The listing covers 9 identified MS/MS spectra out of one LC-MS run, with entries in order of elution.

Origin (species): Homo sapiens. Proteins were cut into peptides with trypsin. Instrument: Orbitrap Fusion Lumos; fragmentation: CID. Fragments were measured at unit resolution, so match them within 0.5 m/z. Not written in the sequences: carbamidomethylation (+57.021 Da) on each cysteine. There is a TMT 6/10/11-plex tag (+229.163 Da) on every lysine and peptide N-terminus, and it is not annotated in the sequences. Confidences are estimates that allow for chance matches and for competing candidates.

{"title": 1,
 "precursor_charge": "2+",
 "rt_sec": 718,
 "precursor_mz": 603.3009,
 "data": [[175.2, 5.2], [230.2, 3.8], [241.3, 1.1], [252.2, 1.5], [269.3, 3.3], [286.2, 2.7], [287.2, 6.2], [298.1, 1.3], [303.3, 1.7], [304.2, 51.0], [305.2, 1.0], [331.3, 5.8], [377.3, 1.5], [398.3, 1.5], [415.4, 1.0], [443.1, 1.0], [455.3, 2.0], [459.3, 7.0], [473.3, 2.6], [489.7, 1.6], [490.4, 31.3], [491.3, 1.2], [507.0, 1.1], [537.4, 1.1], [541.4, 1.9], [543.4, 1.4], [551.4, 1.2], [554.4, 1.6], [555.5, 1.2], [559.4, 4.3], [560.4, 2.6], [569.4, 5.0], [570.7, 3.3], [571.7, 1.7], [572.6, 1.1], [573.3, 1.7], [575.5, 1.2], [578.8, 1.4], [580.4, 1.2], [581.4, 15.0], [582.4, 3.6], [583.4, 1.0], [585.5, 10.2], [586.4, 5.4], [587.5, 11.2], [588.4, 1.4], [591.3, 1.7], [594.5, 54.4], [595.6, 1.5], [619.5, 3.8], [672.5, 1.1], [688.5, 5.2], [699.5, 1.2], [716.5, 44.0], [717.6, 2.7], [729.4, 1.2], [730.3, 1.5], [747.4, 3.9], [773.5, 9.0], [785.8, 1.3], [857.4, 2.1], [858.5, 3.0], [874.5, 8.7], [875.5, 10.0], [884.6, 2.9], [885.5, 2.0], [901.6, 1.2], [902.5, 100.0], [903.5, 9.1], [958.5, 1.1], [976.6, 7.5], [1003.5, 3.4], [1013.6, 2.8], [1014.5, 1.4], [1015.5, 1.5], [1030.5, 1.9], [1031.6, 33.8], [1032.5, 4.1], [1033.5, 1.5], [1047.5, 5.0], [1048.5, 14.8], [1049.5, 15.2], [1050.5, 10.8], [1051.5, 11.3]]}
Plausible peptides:
#1 TQQEGEER (very strong)
Fragment matches: y(1) (175.2), y(2) (304.2), y(4) (490.4), y(5) (619.5), y(6) (747.4), y(7) (875.5), b(1) (331.3), b(2) (459.3), b(3) (587.5), b(4) (716.5), b(5) (773.5), b(6) (902.5), b(7) (1031.6), y(2)-H2O (286.2), y(2)-NH3 (287.2), y(4)-NH3 (473.3), y(7)-H2O (857.4), y(7)-NH3 (858.5), b(3)-H2O (569.4), b(6)-H2O (884.6), b(7)-H2O (1013.6), a(3) (559.4), a(4) (688.5), a(6) (874.5), a(7) (1003.5), prec-H2O²⁺ (594.5), y(4) M+1 (491.3), b(3) M+1 (588.4), b(4) M+1 (717.6), b(6) M+1 (903.5), b(7) M+1 (1032.5)

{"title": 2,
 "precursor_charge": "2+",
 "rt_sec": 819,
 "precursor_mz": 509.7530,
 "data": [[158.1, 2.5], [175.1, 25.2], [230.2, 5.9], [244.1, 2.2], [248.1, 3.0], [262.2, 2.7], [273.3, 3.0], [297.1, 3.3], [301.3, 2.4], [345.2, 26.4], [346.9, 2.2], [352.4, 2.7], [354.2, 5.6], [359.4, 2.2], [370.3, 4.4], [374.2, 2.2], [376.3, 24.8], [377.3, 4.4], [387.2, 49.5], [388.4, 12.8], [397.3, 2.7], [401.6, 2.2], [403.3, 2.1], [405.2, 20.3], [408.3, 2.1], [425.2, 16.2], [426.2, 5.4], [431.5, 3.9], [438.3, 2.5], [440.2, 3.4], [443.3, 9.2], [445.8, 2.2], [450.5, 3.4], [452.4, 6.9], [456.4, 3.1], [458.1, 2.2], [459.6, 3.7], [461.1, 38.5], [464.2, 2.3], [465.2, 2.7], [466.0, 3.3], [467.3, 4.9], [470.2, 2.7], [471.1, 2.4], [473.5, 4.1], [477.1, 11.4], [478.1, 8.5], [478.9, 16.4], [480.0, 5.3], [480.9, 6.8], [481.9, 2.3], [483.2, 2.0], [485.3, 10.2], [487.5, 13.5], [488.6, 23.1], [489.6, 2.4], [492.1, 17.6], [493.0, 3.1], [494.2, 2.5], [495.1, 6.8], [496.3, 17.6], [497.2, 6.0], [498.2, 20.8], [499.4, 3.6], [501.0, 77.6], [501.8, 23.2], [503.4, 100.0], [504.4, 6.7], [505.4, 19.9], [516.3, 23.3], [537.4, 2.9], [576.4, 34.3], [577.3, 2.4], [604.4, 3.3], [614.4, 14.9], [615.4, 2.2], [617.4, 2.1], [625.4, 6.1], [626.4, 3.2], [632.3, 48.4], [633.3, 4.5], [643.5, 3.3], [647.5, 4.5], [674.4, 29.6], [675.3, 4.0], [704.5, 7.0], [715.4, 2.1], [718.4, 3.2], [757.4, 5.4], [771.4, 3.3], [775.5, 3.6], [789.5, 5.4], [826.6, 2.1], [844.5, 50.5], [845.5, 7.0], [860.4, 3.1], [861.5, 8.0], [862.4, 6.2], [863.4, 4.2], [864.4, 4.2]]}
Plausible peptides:
#1 ASDEPDR (strong)
Fragment matches: y(1) (175.1), y(3) (387.2), y(4) (516.3), y(6) (718.4), b(1) (301.3), b(3) (503.4), b(4) (632.3), b(6) (844.5), y(1)-NH3 (158.1), y(4)-H2O (498.2), b(3)-H2O (485.3), b(4)-H2O (614.4), a(1) (273.3), prec-H2O²⁺ (501.0), b(3) M+1 (504.4), b(4)-H2O M+1 (615.4), b(4) M+1 (633.3), b(6) M+1 (845.5)

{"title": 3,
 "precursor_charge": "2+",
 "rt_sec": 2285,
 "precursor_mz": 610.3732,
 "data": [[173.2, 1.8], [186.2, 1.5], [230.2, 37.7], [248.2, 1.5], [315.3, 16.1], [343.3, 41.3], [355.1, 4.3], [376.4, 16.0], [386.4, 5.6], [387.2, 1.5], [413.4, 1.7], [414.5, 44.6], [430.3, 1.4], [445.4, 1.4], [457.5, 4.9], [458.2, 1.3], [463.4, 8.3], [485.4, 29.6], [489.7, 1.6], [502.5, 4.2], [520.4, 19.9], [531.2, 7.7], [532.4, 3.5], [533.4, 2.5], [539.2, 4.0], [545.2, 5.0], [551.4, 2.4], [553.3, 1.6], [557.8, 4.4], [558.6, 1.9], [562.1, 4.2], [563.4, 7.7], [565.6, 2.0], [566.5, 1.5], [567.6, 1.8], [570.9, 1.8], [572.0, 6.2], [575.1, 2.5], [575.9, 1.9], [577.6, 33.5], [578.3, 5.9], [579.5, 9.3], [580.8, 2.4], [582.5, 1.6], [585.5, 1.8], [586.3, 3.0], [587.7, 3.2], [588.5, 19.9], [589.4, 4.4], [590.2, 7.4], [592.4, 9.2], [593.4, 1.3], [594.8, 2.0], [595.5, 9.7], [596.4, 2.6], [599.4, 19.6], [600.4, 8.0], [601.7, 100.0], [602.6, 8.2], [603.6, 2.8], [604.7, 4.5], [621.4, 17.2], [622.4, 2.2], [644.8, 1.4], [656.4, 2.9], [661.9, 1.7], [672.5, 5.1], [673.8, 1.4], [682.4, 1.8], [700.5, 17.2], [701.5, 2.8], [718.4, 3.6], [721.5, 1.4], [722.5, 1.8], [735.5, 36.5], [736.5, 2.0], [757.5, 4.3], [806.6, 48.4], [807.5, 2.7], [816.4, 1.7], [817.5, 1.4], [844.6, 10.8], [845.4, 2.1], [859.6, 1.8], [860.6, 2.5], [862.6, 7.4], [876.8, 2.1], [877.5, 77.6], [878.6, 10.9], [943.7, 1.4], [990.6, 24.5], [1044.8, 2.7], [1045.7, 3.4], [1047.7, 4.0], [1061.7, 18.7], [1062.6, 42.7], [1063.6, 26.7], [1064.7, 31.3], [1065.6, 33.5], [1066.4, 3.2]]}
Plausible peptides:
#1 LAANTGSK (very strong)
Fragment matches: y(1) (376.4), y(2) (463.4), y(3) (520.4), y(4) (621.4), y(5) (735.5), y(6) (806.6), y(7) (877.5), b(1) (343.3), b(2) (414.5), b(3) (485.4), b(4) (599.4), b(5) (700.5), b(6) (757.5), b(7) (844.6), y(3)-H2O (502.5), y(5)-NH3 (718.4), y(7)-NH3 (860.6), a(1) (315.3), a(2) (386.4), a(3) (457.5), a(5) (672.5), prec-H2O²⁺ (601.7), b(4) M+1 (600.4), y(4) M+1 (622.4), b(5) M+1 (701.5), y(5) M+1 (736.5), y(6) M+1 (807.5), b(7) M+1 (845.4), y(7) M+1 (878.6)

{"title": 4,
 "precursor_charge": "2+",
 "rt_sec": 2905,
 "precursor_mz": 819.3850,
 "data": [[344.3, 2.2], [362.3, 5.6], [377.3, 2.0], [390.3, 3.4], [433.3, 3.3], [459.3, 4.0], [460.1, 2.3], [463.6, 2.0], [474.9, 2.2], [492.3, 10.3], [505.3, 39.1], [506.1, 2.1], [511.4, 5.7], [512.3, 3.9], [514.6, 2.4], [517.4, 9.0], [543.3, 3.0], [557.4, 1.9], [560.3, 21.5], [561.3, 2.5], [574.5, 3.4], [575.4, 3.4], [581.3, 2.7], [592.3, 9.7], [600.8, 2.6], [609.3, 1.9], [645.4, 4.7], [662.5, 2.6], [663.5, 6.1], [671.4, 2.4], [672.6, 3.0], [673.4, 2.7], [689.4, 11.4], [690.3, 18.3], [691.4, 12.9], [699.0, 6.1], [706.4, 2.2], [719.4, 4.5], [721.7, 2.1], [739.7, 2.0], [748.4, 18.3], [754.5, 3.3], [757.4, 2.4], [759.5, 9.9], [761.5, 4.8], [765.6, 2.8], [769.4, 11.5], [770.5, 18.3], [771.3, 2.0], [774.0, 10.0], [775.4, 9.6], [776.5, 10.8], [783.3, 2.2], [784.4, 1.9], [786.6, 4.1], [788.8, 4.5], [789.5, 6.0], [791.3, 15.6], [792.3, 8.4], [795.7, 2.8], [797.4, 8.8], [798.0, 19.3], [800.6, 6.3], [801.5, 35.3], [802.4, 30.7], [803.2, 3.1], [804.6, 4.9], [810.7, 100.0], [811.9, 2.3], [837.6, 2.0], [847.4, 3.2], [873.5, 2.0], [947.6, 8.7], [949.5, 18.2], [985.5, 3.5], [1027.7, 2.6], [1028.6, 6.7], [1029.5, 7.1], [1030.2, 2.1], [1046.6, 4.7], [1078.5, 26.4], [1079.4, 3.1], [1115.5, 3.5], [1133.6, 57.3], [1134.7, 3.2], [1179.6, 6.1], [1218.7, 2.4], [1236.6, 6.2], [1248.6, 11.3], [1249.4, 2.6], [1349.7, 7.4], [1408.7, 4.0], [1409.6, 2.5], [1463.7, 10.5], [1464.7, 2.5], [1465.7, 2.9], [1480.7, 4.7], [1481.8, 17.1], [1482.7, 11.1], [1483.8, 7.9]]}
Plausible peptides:
#1 CDSVEEETGINR (very strong)
Fragment matches: y(4) (459.3), y(5) (560.3), y(6) (689.4), y(8) (947.6), y(9) (1046.6), y(10) (1133.6), y(11) (1248.6), b(1) (390.3), b(2) (505.3), b(3) (592.3), b(4) (691.4), b(6) (949.5), b(7) (1078.5), b(8) (1179.6), b(9) (1236.6), b(10) (1349.7), b(11) (1463.7), y(5)-NH3 (543.3), y(6)-H2O (671.4), y(7)-NH3 (801.5), y(9)-NH3 (1029.5), y(10)-H2O (1115.5), a(1) (362.3), prec-H2O²⁺ (810.7), b(2) M+1 (506.1), y(5) M+1 (561.3), b(7) M+1 (1079.4), y(10) M+1 (1134.7), b(11) M+1 (1464.7)

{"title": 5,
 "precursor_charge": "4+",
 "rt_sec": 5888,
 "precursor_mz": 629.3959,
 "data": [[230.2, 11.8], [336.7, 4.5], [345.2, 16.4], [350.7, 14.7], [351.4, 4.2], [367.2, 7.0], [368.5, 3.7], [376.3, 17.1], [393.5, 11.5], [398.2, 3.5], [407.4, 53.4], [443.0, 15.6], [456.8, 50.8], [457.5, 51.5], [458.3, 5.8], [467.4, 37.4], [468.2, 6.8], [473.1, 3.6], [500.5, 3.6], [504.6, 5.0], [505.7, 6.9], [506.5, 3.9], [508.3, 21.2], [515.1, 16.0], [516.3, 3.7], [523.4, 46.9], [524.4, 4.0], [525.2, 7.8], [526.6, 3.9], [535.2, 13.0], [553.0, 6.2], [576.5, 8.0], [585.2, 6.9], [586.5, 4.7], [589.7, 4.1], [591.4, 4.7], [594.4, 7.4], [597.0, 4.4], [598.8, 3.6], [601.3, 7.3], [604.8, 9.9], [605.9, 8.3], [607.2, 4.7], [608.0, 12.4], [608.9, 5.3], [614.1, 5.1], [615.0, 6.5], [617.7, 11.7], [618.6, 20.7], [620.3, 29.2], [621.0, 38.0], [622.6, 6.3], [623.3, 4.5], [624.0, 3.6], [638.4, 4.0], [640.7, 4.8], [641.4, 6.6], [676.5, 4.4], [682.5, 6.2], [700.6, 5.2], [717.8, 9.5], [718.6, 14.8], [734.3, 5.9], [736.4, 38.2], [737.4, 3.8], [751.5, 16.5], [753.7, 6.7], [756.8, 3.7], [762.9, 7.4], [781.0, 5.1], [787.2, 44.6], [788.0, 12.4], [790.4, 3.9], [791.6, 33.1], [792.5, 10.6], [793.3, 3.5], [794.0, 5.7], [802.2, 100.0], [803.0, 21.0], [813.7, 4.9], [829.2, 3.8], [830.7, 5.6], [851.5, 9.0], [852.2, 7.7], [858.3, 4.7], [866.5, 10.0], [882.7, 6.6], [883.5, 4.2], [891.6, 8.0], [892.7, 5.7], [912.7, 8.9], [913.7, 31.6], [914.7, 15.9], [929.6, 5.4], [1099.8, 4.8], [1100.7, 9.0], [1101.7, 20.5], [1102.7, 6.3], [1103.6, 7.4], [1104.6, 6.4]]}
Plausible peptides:
#1 KLLVPAAEGEDSLKK (very strong)
Fragment matches: y(1) (376.3), y(4)²⁺ (467.4), y(7)²⁺ (617.7), y(9)²⁺ (717.8), y(11)²⁺ (802.2), y(11)³⁺ (535.2), y(12)²⁺ (851.5), b(2) (700.6), b(2)²⁺ (350.7), b(3) (813.7), b(3)²⁺ (407.4), b(4) (912.7), b(4)²⁺ (456.8), b(11)²⁺ (791.6)

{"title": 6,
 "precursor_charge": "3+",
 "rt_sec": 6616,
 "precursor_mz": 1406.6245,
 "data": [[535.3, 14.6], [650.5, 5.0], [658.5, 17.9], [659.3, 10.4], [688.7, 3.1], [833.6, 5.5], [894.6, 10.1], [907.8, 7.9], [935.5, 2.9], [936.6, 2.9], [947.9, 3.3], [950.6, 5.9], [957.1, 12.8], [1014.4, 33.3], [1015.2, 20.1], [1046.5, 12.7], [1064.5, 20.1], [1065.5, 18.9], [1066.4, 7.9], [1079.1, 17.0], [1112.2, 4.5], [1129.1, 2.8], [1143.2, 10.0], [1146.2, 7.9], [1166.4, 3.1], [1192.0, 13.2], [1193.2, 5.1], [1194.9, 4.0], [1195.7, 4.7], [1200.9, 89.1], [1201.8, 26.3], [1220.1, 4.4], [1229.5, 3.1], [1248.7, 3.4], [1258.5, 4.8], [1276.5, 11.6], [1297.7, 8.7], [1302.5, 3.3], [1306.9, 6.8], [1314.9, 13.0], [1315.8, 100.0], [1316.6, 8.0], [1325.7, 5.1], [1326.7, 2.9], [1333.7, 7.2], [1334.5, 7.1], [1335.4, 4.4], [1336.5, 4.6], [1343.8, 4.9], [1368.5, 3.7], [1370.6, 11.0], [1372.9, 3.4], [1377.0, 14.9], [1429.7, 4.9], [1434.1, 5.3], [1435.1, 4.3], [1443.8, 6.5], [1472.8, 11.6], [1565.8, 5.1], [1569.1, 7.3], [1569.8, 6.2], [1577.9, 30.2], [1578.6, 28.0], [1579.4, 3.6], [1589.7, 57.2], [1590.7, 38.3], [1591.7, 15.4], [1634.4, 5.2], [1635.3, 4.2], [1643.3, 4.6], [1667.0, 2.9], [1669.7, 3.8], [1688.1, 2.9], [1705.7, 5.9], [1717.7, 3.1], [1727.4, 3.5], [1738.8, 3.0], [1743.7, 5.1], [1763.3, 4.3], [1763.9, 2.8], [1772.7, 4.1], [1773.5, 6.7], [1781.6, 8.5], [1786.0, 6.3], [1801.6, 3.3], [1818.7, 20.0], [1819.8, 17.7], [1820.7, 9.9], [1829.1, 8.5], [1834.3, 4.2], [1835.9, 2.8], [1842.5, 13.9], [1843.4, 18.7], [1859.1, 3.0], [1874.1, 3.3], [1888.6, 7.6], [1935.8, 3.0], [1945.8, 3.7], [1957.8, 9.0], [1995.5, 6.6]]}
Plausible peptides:
#1 VDVDEYDENKFVDEEDGGDGQAGPDEGEVDSCLR (very strong)
Fragment matches: y(4) (535.3), y(8) (935.5), y(9) (1064.5), y(11) (1276.5), y(15) (1589.7), y(18) (1818.7), b(6) (950.6), b(10)²⁺ (833.6), b(13)²⁺ (1014.4), b(15)²⁺ (1143.2), b(16)²⁺ (1200.9), b(19)²⁺ (1314.9), b(20)²⁺ (1343.8), b(25)²⁺ (1577.9), b(30)²⁺ (1842.5), y(11)-H2O (1258.5), y(17)-H2O (1743.7), y(15) M+1 (1590.7), y(18) M+1 (1819.8)

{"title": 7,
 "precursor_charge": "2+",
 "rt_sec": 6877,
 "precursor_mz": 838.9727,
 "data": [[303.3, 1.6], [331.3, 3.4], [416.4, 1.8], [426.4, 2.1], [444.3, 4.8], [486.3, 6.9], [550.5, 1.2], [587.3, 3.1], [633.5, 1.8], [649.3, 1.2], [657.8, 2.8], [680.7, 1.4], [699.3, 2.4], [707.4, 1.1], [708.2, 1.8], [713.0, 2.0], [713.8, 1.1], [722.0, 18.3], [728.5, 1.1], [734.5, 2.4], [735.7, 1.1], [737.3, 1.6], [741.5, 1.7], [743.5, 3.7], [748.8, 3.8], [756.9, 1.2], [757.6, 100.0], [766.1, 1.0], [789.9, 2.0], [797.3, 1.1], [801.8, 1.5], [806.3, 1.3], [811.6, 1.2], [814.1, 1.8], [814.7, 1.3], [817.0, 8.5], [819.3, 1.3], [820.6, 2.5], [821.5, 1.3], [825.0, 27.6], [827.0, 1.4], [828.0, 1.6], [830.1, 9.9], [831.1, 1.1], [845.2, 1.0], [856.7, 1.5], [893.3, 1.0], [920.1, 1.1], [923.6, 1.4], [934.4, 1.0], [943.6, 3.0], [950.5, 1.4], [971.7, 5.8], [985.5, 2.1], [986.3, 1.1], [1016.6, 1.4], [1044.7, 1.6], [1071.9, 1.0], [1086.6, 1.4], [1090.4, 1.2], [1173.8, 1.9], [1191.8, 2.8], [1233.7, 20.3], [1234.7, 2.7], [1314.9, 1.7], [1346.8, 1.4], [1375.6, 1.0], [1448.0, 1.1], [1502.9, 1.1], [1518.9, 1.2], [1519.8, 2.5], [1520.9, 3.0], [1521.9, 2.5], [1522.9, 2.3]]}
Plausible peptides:
#1 TLPSVSETFPTLR (very strong)
Fragment matches: y(4) (486.3), y(6) (734.5), y(11) (1233.7), b(1) (331.3), b(2) (444.3), b(7) (943.6), b(9) (1191.8), b(2)-H2O (426.4), prec-H2O²⁺ (830.1), y(11) M+1 (1234.7)

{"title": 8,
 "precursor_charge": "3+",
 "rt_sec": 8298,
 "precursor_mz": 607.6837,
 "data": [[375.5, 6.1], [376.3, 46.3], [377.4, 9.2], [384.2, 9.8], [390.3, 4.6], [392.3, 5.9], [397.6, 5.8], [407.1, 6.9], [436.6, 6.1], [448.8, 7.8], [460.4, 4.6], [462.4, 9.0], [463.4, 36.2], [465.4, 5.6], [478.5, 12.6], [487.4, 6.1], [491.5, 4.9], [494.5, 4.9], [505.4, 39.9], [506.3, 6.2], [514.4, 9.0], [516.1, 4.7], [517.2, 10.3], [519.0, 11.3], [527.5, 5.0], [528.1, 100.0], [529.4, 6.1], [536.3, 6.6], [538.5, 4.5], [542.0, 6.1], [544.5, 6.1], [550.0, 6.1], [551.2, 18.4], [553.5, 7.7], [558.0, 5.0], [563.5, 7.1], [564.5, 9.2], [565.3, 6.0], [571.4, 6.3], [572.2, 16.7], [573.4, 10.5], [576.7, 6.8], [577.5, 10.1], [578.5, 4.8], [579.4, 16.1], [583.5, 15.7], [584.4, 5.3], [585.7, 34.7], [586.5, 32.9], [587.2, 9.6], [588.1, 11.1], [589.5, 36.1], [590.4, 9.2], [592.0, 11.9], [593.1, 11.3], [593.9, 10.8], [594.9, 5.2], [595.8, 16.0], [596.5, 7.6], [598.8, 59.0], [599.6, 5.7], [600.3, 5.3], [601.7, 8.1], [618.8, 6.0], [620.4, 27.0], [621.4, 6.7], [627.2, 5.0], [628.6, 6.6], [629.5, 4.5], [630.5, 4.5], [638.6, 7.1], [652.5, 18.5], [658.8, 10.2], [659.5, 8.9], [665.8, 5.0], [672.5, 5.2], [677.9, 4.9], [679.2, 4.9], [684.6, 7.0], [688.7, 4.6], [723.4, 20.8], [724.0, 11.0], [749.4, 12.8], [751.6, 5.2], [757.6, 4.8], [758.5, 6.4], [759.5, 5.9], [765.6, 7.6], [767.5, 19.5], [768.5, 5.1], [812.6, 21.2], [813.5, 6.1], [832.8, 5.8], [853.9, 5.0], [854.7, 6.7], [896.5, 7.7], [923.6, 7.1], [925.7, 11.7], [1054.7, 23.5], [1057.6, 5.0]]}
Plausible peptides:
#1 ILDLQLEFDEK (very strong)
Fragment matches: y(1) (376.3), y(2) (505.4), y(3) (620.4), y(4) (767.5), y(4)²⁺ (384.2), y(5) (896.5), y(5)²⁺ (448.8), b(3) (571.4), b(5) (812.6), b(6) (925.7), b(6)²⁺ (463.4), b(7) (1054.7), b(7)²⁺ (528.1), b(10)²⁺ (723.4), y(4)-H2O (749.4), b(7)-H2O²⁺ (519.0), y(1) M+1 (377.4), y(2) M+1 (506.3), y(3) M+1 (621.4), y(4) M+1 (768.5), b(5) M+1 (813.5)

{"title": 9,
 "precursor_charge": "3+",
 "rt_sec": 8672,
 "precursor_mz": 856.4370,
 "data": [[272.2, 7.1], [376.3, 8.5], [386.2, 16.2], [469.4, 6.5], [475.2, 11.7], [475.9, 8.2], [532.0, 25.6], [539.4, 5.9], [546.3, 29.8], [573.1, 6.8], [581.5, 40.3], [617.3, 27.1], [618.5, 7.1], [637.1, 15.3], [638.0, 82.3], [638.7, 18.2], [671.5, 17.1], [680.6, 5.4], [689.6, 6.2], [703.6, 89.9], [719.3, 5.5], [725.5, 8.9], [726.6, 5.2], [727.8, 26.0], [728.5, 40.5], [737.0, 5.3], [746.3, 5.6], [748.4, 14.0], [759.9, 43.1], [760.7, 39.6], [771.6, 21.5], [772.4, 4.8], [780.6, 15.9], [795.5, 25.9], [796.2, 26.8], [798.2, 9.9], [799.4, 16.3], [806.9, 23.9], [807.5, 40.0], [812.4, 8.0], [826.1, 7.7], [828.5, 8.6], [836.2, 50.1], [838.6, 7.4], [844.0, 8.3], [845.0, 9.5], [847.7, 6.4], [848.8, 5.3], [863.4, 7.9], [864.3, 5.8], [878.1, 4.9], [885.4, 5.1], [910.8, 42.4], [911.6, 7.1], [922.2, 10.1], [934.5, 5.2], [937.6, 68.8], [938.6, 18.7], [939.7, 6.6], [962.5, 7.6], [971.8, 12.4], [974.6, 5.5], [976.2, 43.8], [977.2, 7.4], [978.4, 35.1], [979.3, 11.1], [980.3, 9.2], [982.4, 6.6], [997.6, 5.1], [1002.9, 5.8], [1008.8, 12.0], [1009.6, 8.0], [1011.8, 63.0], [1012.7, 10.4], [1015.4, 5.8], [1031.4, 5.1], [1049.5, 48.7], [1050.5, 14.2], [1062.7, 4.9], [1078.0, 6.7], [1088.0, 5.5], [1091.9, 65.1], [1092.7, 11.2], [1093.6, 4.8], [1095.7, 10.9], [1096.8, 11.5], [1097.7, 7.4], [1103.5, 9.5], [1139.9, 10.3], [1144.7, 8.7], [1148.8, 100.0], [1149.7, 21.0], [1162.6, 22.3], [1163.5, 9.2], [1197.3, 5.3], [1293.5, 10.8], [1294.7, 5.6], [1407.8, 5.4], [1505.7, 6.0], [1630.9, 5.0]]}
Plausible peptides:
#1 LGIPDSHIVLMLADDMACNPR (very strong)
Fragment matches: y(2) (272.2), y(3) (386.2), y(4) (546.3), y(5) (617.3), y(6) (748.4), y(7) (863.4), y(8) (978.4), y(9) (1049.5), y(10) (1162.6), y(11) (1293.5), y(13) (1505.7), y(16)²⁺ (922.2), b(5) (725.5), b(6) (812.4), b(8) (1062.7), b(8)²⁺ (532.0), b(9)²⁺ (581.5), b(10)²⁺ (638.0), b(11)²⁺ (703.6), b(12)²⁺ (759.9), b(15)²⁺ (910.8), b(16)²⁺ (976.2), b(17)²⁺ (1011.8), b(18)²⁺ (1091.9), b(19)²⁺ (1148.8), b(20)²⁺ (1197.3), y(9)-H2O (1031.4), b(14)-H2O²⁺ (844.0), b(19)-H2O²⁺ (1139.9), b(13)²⁺ or b(6)-NH3 (795.5), y(5) M+1 (618.5), b(5) M+1 (726.6), y(8) M+1 (979.3), y(9) M+1 (1050.5), y(10) M+1 (1163.5), y(11) M+1 (1294.7)